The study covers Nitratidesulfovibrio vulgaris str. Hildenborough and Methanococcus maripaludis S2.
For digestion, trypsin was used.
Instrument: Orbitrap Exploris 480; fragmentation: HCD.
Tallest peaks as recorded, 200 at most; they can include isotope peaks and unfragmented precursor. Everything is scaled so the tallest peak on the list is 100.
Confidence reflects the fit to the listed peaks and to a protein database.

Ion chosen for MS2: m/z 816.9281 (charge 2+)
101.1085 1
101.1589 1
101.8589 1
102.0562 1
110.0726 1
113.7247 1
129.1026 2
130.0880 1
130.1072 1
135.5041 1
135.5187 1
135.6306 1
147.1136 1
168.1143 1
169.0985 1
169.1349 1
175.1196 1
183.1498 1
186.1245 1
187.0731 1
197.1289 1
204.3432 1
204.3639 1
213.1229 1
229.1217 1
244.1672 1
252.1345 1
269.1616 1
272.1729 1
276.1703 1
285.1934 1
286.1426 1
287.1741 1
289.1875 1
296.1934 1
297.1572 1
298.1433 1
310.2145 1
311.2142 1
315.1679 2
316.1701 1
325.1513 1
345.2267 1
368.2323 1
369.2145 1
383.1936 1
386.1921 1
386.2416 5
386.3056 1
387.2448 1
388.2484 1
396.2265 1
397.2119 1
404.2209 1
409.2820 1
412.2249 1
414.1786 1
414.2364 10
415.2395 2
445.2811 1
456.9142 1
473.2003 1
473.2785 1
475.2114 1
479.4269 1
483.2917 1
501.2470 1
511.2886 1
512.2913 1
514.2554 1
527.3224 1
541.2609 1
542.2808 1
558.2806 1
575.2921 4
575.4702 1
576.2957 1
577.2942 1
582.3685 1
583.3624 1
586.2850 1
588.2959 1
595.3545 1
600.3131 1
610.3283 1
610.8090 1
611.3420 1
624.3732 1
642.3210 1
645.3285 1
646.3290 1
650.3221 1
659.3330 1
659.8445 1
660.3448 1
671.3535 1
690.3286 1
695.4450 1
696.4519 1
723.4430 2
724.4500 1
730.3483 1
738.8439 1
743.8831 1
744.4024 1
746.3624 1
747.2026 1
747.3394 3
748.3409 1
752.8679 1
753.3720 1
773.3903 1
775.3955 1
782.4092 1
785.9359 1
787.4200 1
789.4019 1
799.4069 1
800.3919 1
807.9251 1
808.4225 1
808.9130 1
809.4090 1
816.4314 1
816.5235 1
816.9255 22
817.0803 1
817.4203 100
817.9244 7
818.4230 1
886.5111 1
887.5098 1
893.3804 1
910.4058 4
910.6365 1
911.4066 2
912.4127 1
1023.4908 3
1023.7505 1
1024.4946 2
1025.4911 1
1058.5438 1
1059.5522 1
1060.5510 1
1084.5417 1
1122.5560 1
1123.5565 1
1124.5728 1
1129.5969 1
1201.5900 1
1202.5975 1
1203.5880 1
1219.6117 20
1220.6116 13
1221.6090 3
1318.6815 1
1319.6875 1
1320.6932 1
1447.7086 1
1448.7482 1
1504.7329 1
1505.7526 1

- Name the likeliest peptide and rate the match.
  KGEVPVIYGDGNQTR
Certainty: very strong, 99%

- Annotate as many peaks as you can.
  [(101.11, "a1"), (102.06, "imm. E"), (168.11, "b2-H2O"), (169.10, "b2-NH3"), (169.13, "internal VP-CO"), (175.12, "y1"), (186.12, "b2"), (187.07, "internal GE"), (197.13, "internal VP"), (276.17, "y2"), (286.14, "internal GEV"), (287.17, "a3"), (297.16, "b3-H2O"), (298.14, "b3-NH3"), (310.21, "internal PVI"), (315.17, "b3"), (316.17, "b3+i"), (383.19, "internal GEVP"), (386.24, "a4"), (387.24, "a4+i"), (388.25, "a4+2i"), (396.23, "b4-H2O"), (397.21, "b4-NH3"), (409.28, "internal VPVI"), (414.24, "b4"), (415.24, "b4+i"), (473.28, "internal PVIY"), (483.29, "a5"), (501.25, "y4-NH3"), (511.29, "b5"), (512.29, "b5+i"), (575.29, "y5"), (576.30, "y5+i"), (577.29, "y5+2i"), (645.33, "internal PVIYGD"), (646.33, "internal PVIYGD+i"), (659.84, "y12^2"), (660.34, "y12^2+i"), (695.45, "a7"), (696.45, "a7+i"), (723.44, "b7"), (724.45, "b7+i"), (747.34, "y7"), (748.34, "y7+i"), (807.93, "prec-H2O^2"), (808.42, "prec-H2O^2+i"), (816.93, "prec^2"), (886.51, "b8"), (887.51, "b8+i"), (893.38, "y8-NH3"), (910.41, "y8"), (911.41, "y8+i"), (912.41, "y8+2i"), (1023.49, "y9"), (1024.49, "y9+i"), (1025.49, "y9+2i"), (1122.56, "y10"), (1123.56, "y10+i"), (1201.59, "y11-H2O"), (1219.61, "y11"), (1220.61, "y11+i"), (1221.61, "y11+2i"), (1318.68, "y12"), (1319.69, "y12+i"), (1320.69, "y12+2i"), (1504.73, "y14")]

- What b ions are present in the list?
  b2, b3, b4, b5, b7 and b8.

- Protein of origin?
  UDP-glucose 4-epimerase related (MMP1090, Q6LYA1, Methanococcus maripaludis), residues 204 to 218.

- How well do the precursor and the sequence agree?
  +9.1 ppm, based on a calculated m/z of 816.9206.

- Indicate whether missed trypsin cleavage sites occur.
  1 (after K1).